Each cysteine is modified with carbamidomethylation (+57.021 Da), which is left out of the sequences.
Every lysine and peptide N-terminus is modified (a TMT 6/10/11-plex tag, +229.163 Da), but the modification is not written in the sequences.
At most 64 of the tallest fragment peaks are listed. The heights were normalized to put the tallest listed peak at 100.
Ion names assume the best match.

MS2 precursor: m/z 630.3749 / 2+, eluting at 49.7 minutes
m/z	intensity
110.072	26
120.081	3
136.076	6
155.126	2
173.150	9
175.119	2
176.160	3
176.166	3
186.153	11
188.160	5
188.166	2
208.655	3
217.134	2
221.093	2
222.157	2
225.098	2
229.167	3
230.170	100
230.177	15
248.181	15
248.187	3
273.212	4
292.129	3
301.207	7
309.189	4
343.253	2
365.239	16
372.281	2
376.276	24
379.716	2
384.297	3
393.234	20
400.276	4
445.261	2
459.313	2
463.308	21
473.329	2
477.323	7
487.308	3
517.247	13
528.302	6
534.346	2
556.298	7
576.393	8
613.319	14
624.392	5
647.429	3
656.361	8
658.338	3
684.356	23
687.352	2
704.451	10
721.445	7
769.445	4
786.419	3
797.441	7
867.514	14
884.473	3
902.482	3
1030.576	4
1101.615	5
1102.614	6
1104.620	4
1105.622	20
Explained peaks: [(136.076, "Imm-Y"), (230.170, "whole tag"), (292.129, "internal YGA"), (365.239, "a1"), (376.276, "y1"), (393.234, "b1"), (463.308, "y2"), (528.302, "a2"), (556.298, "b2"), (576.393, "y3"), (613.319, "b3"), (647.429, "y4"), (656.361, "a4"), (684.356, "b4"), (704.451, "y5"), (769.445, "a5"), (797.441, "b5"), (867.514, "y6"), (884.473, "b6")]
Candidate: YYGAISK
Est. probability: 99%
Other possibilities: nothing close
Chemical formula: C54[13C]8H96N10[15N]2O15; Monoisotopic mass: 1258.7327 Da; Mass error: +2.0 ppm; Explained intensity: 56%; From protein: Nipped-B-like protein (NIPBL, Q6KC79); Precursor neutral mass: 1258.735 Da

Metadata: The sample analysed here came from Homo sapiens. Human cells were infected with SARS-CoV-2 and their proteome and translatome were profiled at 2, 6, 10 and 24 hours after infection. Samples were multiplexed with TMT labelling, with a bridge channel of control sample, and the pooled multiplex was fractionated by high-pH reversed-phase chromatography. Sample details: run type: fraction series; material: cells; fraction: 5. Digest: trypsin. The measurements used Q Exactive HF as the mass spectrometer and HCD for fragmentation.